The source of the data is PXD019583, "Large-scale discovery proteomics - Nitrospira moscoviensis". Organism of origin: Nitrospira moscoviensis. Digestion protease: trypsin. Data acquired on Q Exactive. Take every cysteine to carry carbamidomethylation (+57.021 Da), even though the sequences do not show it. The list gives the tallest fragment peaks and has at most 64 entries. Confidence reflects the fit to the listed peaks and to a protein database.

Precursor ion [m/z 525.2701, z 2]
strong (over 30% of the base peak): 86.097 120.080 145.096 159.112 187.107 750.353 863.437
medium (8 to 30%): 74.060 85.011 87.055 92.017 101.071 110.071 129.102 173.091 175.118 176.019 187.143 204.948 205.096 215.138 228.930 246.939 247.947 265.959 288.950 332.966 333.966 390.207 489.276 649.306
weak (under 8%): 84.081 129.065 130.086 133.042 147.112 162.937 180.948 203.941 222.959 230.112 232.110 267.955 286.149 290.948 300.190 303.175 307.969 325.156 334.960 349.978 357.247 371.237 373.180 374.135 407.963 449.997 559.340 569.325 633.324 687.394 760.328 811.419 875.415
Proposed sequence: SVLTCVSQR
Confidence: almost certain, 99%
PTMs: only the fixed ones; Chemical formula: C42H76N14O15S; Monoisotopic mass: 1048.5335 Da; Mass error: -7.5 ppm; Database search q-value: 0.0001; Protein match: DNA-directed RNA polymerase subunit beta' (rpoC, A0A0K2G9J9); Measured neutral mass: 1048.526 Da
Annotated peaks: 175.118 [y1], 303.175 [y2], 390.207 [y3], 489.276 [y4], 649.306 [y5], 325.156 [y5++], 750.353 [y6], 863.437 [y7], 187.107 [b2], 300.190 [b3], 286.149 [y2-NH3], 373.180 [y3-NH3], 159.112 [a2], 187.143 [int(LT-CO)], 215.138 [int(LT)], 74.060 [immonium T], 86.097 [immonium L/I], 101.071 [immonium Q], 133.042 [immonium C(cam)]